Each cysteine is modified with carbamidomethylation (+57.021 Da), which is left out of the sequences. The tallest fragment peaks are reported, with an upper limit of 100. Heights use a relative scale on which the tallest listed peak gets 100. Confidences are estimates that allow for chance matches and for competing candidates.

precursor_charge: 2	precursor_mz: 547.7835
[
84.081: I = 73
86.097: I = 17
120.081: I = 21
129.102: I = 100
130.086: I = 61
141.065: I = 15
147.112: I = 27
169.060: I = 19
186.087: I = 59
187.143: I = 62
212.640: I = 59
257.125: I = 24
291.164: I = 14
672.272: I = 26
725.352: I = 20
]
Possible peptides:
1. ANALYRDGSK (confidence 99%)
Modified residues: none
Molecular formula: C46H75N15O16
Calculated monoisotopic mass: 1093.5516 Da
Error: +0.8 ppm
Cleavages seen: 5 of 9
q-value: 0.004
Residues whose order the peaks leave open: A1-N2, Y5-D7, G8-S9
Fragment matches: 84.081 immonium K-NH3, 86.097 immonium L/I, 129.102 y(1)-H2O, 130.086 y(1)-NH3, 147.112 y(1), 169.060 b(2)-NH3, 186.087 b(2), 257.125 b(3), 291.164 y(3), 725.352 y(6)

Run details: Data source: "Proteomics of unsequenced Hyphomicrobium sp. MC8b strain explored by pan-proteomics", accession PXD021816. The sample analysed here came from Hyphomicrobium sp. MC8b. Recorded for this sample: strain: MC8b; material: cells; medium: mineral minimal medium; time: exponential phase; genome: PRJEB40967. Proteins were digested with trypsin. The measurements were made on Q Exactive HF.